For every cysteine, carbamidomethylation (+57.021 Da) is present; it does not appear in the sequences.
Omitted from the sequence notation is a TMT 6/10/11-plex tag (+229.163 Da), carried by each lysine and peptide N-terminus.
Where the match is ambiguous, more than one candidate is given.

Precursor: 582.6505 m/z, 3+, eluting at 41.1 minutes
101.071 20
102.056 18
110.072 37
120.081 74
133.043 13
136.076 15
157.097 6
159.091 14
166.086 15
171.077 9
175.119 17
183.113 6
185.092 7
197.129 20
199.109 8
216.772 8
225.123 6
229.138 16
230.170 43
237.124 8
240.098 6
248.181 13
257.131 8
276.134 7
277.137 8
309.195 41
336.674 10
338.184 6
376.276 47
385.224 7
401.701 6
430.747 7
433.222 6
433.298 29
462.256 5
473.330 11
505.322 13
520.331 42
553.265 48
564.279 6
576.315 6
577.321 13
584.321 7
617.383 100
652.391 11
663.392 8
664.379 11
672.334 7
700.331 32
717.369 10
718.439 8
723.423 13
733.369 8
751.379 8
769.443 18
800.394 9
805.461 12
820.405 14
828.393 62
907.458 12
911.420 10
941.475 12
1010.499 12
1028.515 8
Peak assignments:
* 376.276 = y1 +K
* 433.298 = y2 +G
* 520.331 = y3 +S
* 617.383 = y4 +P
* 309.195 = y4^2
* 805.461 = y6 +ST
* 553.265 = b2 +YC
* 700.331 = b3 +F
* 828.393 = b4 +Q
* 941.475 = b5 +I
* 1028.515 = b6 +S
* 1010.499 = b6-18
* 672.334 = a3
* 800.394 = a4
* 157.097 = internal PS-28
* 185.092 = internal PS
* 199.109 = internal TP
* 276.134 = internal FQ
* 101.071 = Imm-Q
* 120.081 = Imm-F
* 133.043 = Imm-C(cam)
* 136.076 = Imm-Y
* 230.170 = cleaved tag
Plausible peptides:
1. YCFQISTPSGK | almost certain, 99%
Calculated monoisotopic mass: 1744.9224 Da; Intensity explained: 59%; Bonds covered: 9 of 10; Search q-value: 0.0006; Protein match: DCC-interacting protein 13-beta (Appl2, B4F779); Residues: 340-350

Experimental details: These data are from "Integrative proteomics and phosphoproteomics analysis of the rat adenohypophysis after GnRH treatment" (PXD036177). The material is from Rattus norvegicus. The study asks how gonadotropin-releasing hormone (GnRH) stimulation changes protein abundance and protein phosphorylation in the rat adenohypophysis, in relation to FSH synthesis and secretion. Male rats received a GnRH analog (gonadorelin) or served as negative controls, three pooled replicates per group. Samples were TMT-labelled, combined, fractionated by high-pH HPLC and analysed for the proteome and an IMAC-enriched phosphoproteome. Experimental condition: material: adenohypophysis; multiplexed conditions: negative control and GnRH (gonadorelin) treated. The proteins underwent trypsin digestion. Measured on Q Exactive HF (HCD).